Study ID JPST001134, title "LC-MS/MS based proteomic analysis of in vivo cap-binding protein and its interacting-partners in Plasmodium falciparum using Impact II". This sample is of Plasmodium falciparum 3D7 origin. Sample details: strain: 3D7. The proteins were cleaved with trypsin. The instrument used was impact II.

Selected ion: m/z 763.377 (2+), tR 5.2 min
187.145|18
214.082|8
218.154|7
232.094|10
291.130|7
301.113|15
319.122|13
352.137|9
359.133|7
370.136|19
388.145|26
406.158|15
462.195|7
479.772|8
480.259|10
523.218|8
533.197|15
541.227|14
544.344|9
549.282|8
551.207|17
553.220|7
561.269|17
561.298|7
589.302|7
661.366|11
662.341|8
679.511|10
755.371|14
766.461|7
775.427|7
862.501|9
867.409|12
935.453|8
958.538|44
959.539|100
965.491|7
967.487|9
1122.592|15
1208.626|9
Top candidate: none found
Measured neutral mass: 1524.739 Da